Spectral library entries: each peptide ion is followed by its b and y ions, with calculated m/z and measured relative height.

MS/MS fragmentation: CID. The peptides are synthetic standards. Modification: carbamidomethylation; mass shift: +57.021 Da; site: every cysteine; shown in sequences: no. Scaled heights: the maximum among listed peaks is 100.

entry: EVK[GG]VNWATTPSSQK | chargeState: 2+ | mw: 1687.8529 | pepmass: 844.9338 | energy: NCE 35
peak_mz,Rel. Int.,assignment
275.1714,1,y2
362.2034,6,y3
449.2354,2,y4
471.2562,20,b3
546.2882,100,y5
570.3246,8,b4
647.3359,41,y6
684.3675,4,b5
730.8782,45,y12++
748.3835,40,y7
771.8810,2,b13++
780.4125,12,y13++
819.4207,62,y8
870.4468,7,b6
941.4839,8,b7
1005.5000,29,y9
1042.5316,9,b8
1119.5430,75,y10
1143.5793,23,b9
1218.6113,44,y11
1327.6641,2,b11
1414.6962,1,b12
1460.7493,2,y12
1542.7546,2,b13

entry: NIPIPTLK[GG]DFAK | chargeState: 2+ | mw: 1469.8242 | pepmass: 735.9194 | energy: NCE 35
peak_mz,Rel. Int.,assignment
228.1343,1,b2
325.1870,1,b3
438.2711,2,b4
517.2875,24,y8++
622.3559,100,y10++
678.8979,2,y11++
722.3832,1,y5
1033.5676,23,y8
1243.7045,14,y10

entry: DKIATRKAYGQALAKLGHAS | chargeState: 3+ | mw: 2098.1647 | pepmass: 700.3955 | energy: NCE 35
peak_mz,Rel. Int.,assignment
244.1292,9,b2
314.1459,6,y3
357.2133,15,b3
371.1674,6,y4
407.2507,3,b7++
428.2504,6,b4
434.2560,9,y9++
442.7693,12,b8++
484.2514,9,y5
498.2853,3,y10++
524.3009,21,b9++
526.7960,6,y11++
529.2980,3,b5
552.8116,12,b10++
608.3276,18,y12++
612.3464,24,y6
616.8409,26,b11++
643.8462,35,y13++
652.3595,35,b12++
683.3835,76,y7
685.3992,15,b6
708.9016,29,b13++
744.4201,29,b14++
785.9443,6,y15++
796.4676,44,y8
808.4676,21,b15++
813.4941,6,b7
836.4681,24,y16++
865.0096,24,b16++
867.5047,41,y9
871.9866,91,y17++
884.5312,15,b8
893.5203,21,b17++
928.5287,100,y18++
962.0498,24,b18++
995.5632,3,y10
997.5684,6,b19++
1047.5946,6,b9
1052.5847,12,y11
1104.6160,6,b10
1215.6481,6,y12

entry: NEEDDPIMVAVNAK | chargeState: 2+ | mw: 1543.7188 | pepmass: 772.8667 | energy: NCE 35
peak_mz,Rel. Int.,assignment
244.0928,16,b2
332.1928,13,y3
373.1354,7,b3
431.2613,16,y4
471.7757,8,y9++
488.1623,14,b4
502.2984,100,y5
529.2892,10,y10++
586.8026,6,y11++
601.3668,78,y6
603.1893,35,b5
651.3239,10,y12++
700.2421,15,b6
715.8452,23,y13++
732.4073,29,y7
813.3261,19,b7
845.4913,10,y8
942.5441,64,y9
944.3666,16,b8
1043.4351,67,b9
1057.5710,26,y10
1114.4722,13,b10
1172.5980,31,y11
1213.5405,16,b11
1301.6406,42,y12
1327.5835,6,b12
1398.6206,6,b13

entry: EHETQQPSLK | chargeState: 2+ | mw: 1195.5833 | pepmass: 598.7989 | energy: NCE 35
peak_mz,Rel. Int.,assignment
267.1088,27,b2
396.1514,18,b3
444.2816,100,y4
534.2776,27,y9++
572.3402,36,y5
700.3988,27,y6
753.3162,27,b6
801.4465,73,y7
930.4891,100,y8

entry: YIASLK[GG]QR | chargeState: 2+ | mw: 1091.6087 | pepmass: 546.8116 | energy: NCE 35
peak_mz,Rel. Int.,assignment
175.1190,4,y1
277.1547,33,b2
303.1775,12,y2
329.7034,3,y4++
348.1918,13,b3
373.2194,2,y5++
408.7379,38,y6++
435.2238,5,b4
459.7558,1,b7++
465.2800,6,y7++
658.3995,15,y4
745.4315,41,y5
790.4457,7,b6
816.4686,100,y6
918.5043,4,b7

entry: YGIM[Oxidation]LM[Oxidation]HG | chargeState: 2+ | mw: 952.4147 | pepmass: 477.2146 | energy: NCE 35
peak_mz,Rel. Int.,assignment
213.0982,18,y2
221.0921,19,b2
310.6302,35,y5++
334.1761,25,b3
360.1336,17,y3
367.1722,75,y6++
395.6830,10,y7++
439.6986,17,b7++
481.2115,4,b4
594.2956,6,b5
620.2531,100,y5
733.3372,30,y6
741.3310,8,b6
790.3586,37,y7

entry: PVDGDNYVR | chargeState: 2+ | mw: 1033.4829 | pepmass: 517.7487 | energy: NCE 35
peak_mz,Rel. Int.,assignment
175.1190,3,y1
197.1284,16,b2
274.1874,3,y2
312.1554,10,b3
369.1768,2,b4
437.2507,3,y3
469.2223,2,y8++
484.2038,9,b5
551.2936,13,y4
598.2467,6,b6
666.3206,4,y5
723.3420,18,y6
761.3101,1,b7
838.3690,100,y7
860.3785,2,b8
937.4374,11,y8

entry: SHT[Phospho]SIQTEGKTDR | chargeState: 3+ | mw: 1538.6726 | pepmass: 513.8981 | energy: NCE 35
peak_mz,Rel. Int.,assignment
175.1190,20,y1
196.1004,2,y3++
203.5598,2,b3++
225.0982,77,b2
288.6586,29,y5++
290.1459,23,y2
303.6178,3,b5++
353.1799,10,y6++
367.6471,2,b6++
391.1936,28,y3
403.7038,27,y7++
406.1122,9,b3
418.1709,5,b7++
467.7331,24,y8++
482.6922,16,b8++
493.1443,35,b4
519.2885,3,y4
524.2751,15,y9++
567.7911,100,y10++
575.2504,4,b10++
576.3100,57,y5
606.2283,15,b5
625.7743,7,b11++
658.2981,29,y11++
683.2877,31,b12++
705.3526,24,y6
726.8276,2,y12++
734.2869,10,b6
806.4003,18,y7
835.3346,5,b7
934.4589,6,y8
964.3772,5,b8
1021.3986,1,b9

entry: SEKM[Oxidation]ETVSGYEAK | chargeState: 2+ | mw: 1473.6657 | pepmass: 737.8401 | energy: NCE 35
peak_mz,Rel. Int.,assignment
218.1499,6,y2
327.6583,2,y6++
345.1768,8,b3
347.1925,4,y3
492.2122,8,b4
510.2558,4,y4
567.2773,19,y5
621.2549,19,b5
629.8029,100,y11++
654.3093,50,y6
664.7874,2,b12++
694.3241,6,y12++
722.3026,8,b6
753.3777,17,y7
821.3710,15,b7
854.4254,33,y8
908.4030,6,b8
965.4244,6,b9
983.4680,37,y9
1128.4878,8,b10
1130.5034,48,y10
1257.5304,17,b11
1258.5984,13,y11
1328.5675,8,b12